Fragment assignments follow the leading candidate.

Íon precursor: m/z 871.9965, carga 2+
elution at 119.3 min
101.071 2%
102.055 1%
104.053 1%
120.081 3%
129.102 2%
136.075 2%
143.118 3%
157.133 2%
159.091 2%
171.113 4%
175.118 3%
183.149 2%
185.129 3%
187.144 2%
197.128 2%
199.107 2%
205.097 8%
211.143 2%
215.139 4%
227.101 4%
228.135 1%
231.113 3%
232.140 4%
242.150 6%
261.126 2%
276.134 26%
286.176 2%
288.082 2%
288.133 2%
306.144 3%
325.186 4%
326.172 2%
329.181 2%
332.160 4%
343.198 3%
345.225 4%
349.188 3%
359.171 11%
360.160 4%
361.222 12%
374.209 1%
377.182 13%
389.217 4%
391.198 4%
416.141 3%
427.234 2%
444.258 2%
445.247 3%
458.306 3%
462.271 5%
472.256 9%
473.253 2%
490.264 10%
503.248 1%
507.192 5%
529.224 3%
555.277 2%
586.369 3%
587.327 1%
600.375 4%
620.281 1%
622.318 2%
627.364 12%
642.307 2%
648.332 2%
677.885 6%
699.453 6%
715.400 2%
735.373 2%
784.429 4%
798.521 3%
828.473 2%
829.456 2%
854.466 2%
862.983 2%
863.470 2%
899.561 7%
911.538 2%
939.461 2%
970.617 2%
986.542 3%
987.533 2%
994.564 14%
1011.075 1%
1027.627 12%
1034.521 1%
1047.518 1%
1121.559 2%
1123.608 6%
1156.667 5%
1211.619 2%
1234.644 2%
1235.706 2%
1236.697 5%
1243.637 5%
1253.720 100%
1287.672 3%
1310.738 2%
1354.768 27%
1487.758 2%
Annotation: 175.118 is y(1), 232.140 is y(2), 345.225 is y(3), 458.306 is y(4), 586.369 is y(5), 699.453 is y(6), 798.521 is y(7), 899.561 is y(8), 970.617 is y(9), 1027.627 is y(10), 1156.667 is y(11), 1253.720 is y(12), 627.364 is y(12)^2+, 1354.768 is y(13), 677.885 is y(13)^2+, 205.097 is b(2), 276.134 is b(3), 389.217 is b(4), 490.264 is b(5), 587.327 is b(6), 1235.706 is y(12)-H2O, 1236.697 is y(12)-NH3, 472.256 is b(5)-H2O, 361.222 is a(4), 462.271 is a(5), 862.983 is parent-H2O^2+, 863.470 is parent-NH3^2+, 143.118 is int. IG-CO, 157.133 is int. AI-CO, 171.113 is int. IG, 185.129 is int. AI, 187.144 is int. IT-CO, 197.128 is int. IT-H2O, 199.107 is int. TP, 215.139 is int. IT, 227.101 is int. PE, 242.150 is int. LQ, 286.176 is int. AIT, 329.181 is int. GATV, 343.198 is int. GAIT, 555.277 is int. PEGATV, 101.071 is imm Q, 102.055 is imm E, 120.081 is imm F
Interpretation: FGAITPEGATVLQIIGR, probability 0.99
Mods: none; Formula: C79H131N21O23; Calculated mass: 1741.9727 Da; Error: +3.3 ppm; Intensity explained: 66%; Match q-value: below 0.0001; Measured neutral mass: 1741.978 Da
Probable second peptide in the scan: DMLM(+15.99)IEPLPAIEAQR (2+), giving 360.160 is b(3), 507.192 is b(4), 620.281 is b(5), 784.429 is y(7), 994.564 is y(9), 1123.608 is y(10)

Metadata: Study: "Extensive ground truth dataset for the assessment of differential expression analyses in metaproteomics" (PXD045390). Digestion: trypsin. Acquisition: HCD on Orbitrap Exploris 480.